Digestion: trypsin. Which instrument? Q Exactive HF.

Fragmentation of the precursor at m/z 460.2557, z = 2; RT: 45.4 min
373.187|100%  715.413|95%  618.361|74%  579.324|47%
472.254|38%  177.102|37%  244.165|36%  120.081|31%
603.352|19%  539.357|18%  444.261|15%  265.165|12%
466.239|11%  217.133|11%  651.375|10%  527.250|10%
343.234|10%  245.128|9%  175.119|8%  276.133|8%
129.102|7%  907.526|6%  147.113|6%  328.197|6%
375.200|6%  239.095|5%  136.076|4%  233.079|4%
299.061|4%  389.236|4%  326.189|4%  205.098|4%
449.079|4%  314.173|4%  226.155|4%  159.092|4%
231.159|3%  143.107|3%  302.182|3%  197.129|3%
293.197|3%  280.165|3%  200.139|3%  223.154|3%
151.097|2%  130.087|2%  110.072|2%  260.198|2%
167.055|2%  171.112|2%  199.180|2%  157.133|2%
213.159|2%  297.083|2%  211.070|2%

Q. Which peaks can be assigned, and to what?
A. 147.113: y1 +K | 244.165: y2 +P | 343.234: y3 +V | 618.361: y5 +FQ | 715.413: y6 +P | 205.098: b2 +GF | 129.102: y1-H2O | 130.087: y1-NH3 | 226.155: y2-H2O | 177.102: a2 | 197.129: VP internal | 217.133: FP-CO internal | 245.128: FP internal | 276.133: FQ internal | 373.187: PFQ internal | 375.200: FQV internal | 472.254: PFQV internal | 120.081: immonium F

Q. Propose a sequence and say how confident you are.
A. GFPFQVPK
ID confidence: 98%

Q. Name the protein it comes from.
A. peptidylprolyl isomerase (CHLRE_03g189800v5, A8IRU6), residues 200 to 207.

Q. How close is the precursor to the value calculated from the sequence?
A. Against the calculated m/z of 460.2554, the error is +0.6 ppm.

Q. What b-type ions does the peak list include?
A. b2.